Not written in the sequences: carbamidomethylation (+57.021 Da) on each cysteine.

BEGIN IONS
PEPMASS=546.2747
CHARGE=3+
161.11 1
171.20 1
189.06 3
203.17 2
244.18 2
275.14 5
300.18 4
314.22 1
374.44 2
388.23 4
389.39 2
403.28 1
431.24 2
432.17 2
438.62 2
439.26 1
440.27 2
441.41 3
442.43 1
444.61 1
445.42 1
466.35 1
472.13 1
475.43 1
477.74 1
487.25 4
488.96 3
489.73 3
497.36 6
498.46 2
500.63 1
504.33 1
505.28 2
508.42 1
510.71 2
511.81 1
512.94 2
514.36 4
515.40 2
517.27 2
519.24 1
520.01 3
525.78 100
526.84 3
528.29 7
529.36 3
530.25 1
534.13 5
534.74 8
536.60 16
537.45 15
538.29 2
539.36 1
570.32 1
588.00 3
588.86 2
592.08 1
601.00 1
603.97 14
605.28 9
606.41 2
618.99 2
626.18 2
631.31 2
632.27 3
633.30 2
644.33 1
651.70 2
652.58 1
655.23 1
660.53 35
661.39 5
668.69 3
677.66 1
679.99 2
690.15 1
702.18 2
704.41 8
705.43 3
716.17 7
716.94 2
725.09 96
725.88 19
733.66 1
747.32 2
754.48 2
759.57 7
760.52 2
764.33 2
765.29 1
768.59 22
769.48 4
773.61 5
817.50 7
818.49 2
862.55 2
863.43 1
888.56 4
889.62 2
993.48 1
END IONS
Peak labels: 275.14 -> y2, 497.36 -> y8++, 603.97 -> y10++, 660.53 -> y11++, 725.09 -> y12++, 768.59 -> y13++, 189.06 -> b2, 431.24 -> b4, 300.18 -> b3-H2O, 528.29 -> b5-NH3, 529.36 -> b5-NH3 iso1
Candidates, best first:
1. TSEINVMDTEEIKK, 99%
Formula: C68H117N17O27S
Error: -0.2 ppm
Bonds covered: 6 of 13
Precursor neutral mass: 1635.802 Da
Order taken from the database: N5-V6, M7-I12

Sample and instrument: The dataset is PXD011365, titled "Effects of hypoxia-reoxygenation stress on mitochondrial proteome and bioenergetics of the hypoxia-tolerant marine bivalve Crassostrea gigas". Sample origin: Magallana gigas. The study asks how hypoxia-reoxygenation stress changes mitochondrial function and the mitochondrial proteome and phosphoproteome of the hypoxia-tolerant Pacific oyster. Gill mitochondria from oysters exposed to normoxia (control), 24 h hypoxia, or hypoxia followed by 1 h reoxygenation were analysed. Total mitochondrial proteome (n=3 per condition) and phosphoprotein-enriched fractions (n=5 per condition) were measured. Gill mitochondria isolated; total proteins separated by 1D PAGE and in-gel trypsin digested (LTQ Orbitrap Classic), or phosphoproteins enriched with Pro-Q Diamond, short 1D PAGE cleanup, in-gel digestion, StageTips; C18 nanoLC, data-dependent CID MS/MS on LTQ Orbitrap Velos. Sample conditions: material: gill mitochondria; extract: phosphoprotein-enriched mitochondrial proteins. Protein digestion was performed with trypsin. Fragment masses are of low resolution, good to about 0.5 m/z.